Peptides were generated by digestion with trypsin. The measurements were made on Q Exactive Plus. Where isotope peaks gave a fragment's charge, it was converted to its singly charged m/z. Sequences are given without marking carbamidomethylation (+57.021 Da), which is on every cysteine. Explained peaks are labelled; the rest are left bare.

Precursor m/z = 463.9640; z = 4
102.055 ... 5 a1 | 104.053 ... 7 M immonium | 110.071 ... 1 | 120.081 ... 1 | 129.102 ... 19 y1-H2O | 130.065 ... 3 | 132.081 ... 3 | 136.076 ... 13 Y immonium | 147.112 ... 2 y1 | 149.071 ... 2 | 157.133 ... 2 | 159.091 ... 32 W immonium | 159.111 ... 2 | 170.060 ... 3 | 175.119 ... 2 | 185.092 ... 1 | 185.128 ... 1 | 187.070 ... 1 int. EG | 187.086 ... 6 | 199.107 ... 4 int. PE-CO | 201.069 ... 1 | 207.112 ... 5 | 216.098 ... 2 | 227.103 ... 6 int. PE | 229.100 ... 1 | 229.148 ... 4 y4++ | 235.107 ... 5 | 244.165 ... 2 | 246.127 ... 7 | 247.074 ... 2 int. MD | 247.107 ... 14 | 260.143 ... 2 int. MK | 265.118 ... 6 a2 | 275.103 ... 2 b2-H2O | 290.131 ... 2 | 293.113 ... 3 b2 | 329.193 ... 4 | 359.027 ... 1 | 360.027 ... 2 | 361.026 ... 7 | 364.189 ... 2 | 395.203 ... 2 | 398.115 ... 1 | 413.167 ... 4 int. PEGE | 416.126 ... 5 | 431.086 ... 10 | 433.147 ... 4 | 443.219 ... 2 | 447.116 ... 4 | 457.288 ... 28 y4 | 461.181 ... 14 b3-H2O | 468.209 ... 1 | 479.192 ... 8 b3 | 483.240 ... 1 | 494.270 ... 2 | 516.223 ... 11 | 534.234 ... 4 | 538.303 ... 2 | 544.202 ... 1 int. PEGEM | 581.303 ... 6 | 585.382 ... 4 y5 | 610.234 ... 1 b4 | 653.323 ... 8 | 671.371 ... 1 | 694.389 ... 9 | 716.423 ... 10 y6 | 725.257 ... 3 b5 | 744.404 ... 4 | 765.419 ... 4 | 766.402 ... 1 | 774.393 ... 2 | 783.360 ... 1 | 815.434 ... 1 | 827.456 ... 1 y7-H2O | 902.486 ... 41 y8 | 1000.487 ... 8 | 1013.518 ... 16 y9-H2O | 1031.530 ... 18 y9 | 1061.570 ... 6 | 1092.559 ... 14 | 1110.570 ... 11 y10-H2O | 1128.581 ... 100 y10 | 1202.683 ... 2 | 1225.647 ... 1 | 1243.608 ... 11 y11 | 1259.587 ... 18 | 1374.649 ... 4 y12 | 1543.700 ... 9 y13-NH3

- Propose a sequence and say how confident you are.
  EYWMDPEGEMKPGRK
Est. probability: 0.99

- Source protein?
  Activated RNA polymerase II transcriptional coactivator p15 (SUB1, P53999), residues 87 to 101.